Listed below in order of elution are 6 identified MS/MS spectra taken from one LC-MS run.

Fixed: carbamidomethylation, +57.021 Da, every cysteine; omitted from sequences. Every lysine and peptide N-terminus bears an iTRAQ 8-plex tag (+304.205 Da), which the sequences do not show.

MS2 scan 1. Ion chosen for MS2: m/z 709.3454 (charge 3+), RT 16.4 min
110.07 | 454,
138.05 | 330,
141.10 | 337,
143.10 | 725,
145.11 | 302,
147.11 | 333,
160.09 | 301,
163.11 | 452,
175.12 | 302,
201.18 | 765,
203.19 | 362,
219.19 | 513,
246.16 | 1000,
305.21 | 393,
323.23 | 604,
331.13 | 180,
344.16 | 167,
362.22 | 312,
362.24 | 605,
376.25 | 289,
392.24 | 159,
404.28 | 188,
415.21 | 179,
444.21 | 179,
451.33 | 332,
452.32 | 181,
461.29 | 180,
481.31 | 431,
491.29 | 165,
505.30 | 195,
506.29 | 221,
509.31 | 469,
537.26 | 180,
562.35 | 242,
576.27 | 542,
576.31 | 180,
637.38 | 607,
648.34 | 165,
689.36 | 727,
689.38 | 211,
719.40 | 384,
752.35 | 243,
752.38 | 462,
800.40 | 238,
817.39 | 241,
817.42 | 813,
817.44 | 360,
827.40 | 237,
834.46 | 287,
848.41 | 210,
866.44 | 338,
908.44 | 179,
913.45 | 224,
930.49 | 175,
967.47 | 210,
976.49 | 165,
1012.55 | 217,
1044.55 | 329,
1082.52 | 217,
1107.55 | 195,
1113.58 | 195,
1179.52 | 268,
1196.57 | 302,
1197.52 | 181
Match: GFQDNTDNIQINTDAR
Probability: 0.99
Other candidates: none close
Molecular formula: C81[13C]7H140N27[15N]O33; Bond coverage: 13 of 15
Peak labels: [(175.12, "y1"), (246.16, "y2"), (305.21, "intact tag"), (331.13, "int DNT"), (344.16, "y3-NH3"), (362.24, "b1"), (481.31, "a2"), (491.29, "b2-H2O"), (509.31, "b2"), (576.27, "y5"), (637.38, "b3"), (689.36, "y6"), (752.38, "b4"), (800.40, "y7-NH3"), (817.42, "y7"), (848.41, "b5-H2O"), (866.44, "b5"), (930.49, "y8"), (967.47, "b6"), (1044.55, "y9"), (1082.52, "b7"), (1179.52, "b8-NH3"), (1196.57, "b8")]

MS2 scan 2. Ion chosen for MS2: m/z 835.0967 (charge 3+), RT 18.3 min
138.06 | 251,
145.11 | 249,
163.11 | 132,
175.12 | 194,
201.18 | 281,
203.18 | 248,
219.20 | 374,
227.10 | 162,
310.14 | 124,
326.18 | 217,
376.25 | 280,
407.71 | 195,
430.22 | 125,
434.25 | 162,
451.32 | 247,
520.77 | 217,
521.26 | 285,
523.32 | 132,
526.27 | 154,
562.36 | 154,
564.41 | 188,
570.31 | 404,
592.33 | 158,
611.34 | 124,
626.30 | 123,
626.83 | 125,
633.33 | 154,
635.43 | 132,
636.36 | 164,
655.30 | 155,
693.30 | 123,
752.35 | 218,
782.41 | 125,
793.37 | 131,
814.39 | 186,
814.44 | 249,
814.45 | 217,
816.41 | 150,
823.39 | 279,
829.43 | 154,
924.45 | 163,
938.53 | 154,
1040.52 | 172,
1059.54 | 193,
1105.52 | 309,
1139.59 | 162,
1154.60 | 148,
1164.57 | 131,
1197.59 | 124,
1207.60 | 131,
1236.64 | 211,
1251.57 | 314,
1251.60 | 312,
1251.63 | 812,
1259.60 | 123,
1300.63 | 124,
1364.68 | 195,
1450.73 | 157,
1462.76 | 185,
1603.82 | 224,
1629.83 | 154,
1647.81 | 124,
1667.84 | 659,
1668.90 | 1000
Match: LSGHDPEVLPTETAPEYSTR
Probability: 0.99
Other candidates: none close
Molecular formula: C102[13C]7H171N28[15N]O38; Bond coverage: 11 of 19
Peak labels: [(175.12, "y1"), (520.77, "b7++"), (526.27, "y4"), (562.36, "b3"), (570.31, "b8++"), (626.30, "y11++"), (626.83, "b9++"), (655.30, "y5"), (752.35, "y6"), (814.44, "b5"), (823.39, "y7"), (829.43, "p-NH3+++"), (924.45, "y8"), (1040.52, "b7"), (1139.59, "b8"), (1251.60, "y11"), (1364.68, "y12")]

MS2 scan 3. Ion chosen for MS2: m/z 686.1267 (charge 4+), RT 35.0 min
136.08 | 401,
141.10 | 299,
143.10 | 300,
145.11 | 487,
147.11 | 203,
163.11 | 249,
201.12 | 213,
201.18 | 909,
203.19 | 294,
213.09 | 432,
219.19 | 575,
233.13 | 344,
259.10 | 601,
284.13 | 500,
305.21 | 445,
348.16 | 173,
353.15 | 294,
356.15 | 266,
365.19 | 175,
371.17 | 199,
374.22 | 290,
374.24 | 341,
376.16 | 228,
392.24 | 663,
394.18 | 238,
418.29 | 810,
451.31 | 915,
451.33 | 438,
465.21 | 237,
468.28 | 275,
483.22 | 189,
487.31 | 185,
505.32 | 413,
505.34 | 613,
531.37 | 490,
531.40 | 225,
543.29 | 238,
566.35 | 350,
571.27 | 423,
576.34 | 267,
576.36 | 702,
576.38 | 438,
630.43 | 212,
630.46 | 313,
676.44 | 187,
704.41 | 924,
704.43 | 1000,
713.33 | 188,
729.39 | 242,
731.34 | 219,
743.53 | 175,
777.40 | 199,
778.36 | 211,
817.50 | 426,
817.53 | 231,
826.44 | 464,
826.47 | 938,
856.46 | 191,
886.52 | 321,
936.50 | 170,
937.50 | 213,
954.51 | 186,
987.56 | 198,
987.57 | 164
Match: SIAQISTPDASSLLVQPYDK
Probability: 0.90
Other candidates: none close
Molecular formula: C108[13C]14H201N29[15N]2O39; Bond coverage: 9 of 19
Peak labels: [(136.08, "imm(Y)"), (392.24, "b1"), (451.31, "y1"), (487.31, "b2-H2O"), (505.32, "b2"), (566.35, "y2"), (571.27, "int PDASSL"), (576.36, "b3"), (704.43, "b4"), (817.50, "b5"), (826.47, "y4"), (886.52, "b6-H2O"), (936.50, "y5-H2O"), (937.50, "y5-NH3"), (954.51, "y5"), (987.57, "b7-H2O")]

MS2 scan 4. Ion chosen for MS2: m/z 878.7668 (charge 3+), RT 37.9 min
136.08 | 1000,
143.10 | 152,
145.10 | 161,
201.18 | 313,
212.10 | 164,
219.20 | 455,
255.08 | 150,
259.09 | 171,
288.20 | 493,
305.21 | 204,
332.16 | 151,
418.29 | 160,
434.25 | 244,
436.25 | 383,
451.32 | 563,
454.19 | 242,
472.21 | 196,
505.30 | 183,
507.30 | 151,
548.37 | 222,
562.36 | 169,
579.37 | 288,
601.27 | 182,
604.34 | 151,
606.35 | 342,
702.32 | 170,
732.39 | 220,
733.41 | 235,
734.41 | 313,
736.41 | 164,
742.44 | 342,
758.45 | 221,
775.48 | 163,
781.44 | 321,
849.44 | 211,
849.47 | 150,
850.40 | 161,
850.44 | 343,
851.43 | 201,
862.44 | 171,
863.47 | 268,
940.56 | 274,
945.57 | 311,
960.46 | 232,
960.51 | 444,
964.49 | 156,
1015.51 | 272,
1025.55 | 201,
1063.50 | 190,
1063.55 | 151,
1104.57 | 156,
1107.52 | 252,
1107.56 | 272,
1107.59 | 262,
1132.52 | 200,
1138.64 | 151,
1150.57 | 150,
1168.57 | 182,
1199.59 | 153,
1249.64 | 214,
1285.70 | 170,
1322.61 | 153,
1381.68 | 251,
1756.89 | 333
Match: EAVEEGGSSYSQFNSLIEDLR
Probability: 0.90
Other candidates: none close
Molecular formula: C106[13C]7H176N29[15N]O42; Bond coverage: 8 of 20
Peak labels: [(136.08, "imm(Y)"), (288.20, "y2"), (434.25, "b1"), (505.30, "b2"), (733.41, "b4"), (758.45, "y6"), (862.44, "b5"), (1063.50, "b8"), (1132.52, "b9-H2O"), (1150.57, "b9")]

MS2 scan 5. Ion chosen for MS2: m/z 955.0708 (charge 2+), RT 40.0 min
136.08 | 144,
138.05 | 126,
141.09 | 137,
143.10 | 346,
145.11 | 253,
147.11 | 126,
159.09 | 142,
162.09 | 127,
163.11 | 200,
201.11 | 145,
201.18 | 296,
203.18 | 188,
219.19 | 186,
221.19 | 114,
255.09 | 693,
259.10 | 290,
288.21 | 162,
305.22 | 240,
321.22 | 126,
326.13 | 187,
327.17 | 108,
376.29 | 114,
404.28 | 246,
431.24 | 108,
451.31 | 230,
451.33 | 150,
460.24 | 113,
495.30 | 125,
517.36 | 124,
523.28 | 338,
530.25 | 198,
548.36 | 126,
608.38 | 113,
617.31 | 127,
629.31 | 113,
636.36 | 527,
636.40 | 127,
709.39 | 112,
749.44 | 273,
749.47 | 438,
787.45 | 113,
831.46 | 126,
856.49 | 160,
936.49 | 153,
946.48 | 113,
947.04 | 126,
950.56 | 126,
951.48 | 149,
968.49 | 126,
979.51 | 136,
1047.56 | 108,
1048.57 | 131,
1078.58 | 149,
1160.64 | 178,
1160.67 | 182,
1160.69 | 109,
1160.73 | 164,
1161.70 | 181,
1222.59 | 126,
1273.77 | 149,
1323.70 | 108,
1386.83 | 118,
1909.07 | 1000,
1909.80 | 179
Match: SMLIPLLQEEK
Probability: 0.99
Other candidates: none close
Molecular formula: C72[13C]14H149N19[15N]2O24S; Bond coverage: 6 of 10
Peak labels: [(451.31, "y1"), (523.28, "b2"), (608.38, "a3"), (636.36, "b3"), (709.39, "y3"), (749.44, "b4"), (950.56, "y5"), (1160.67, "y7"), (1273.77, "y8"), (1386.83, "y9")]

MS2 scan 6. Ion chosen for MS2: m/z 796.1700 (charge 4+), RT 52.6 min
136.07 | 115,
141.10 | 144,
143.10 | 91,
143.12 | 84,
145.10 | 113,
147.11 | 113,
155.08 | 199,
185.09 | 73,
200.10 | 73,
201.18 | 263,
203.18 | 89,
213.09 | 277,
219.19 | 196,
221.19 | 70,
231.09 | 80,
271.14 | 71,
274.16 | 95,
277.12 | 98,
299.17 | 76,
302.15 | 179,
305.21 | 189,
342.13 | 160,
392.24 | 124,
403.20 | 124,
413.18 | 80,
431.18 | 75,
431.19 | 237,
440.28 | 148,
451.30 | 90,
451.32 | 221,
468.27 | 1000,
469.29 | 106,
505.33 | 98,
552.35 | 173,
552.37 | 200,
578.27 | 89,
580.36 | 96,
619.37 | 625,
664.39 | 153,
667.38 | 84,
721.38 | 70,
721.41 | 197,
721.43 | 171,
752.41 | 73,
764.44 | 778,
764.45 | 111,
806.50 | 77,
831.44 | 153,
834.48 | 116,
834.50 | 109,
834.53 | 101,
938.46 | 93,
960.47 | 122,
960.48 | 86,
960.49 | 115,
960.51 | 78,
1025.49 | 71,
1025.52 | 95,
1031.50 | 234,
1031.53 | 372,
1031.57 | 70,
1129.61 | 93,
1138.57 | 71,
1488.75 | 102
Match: YPVGISGDGTVTELPGFEFFPDTK
Probability: 0.90
Other candidates: none close
Molecular formula: C134[13C]14H221N31[15N]2O44; Bond coverage: 9 of 23
Peak labels: [(136.07, "imm(Y)"), (305.21, "intact tag"), (440.28, "a1"), (451.32, "y1"), (468.27, "b1"), (552.37, "y2"), (664.39, "b3"), (667.38, "y3"), (721.41, "b4"), (764.45, "y4"), (806.50, "a5"), (834.50, "b5"), (1488.75, "y10")]

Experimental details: The sample derives from Arachis hypogaea. The sample: run type: fraction series; material: shell; extract: high-pH reversed-phase peptide fraction; itraq channels: mixed treatment conditions. Proteins were subjected to digestion with trypsin. Analysis was carried out on TripleTOF 5600.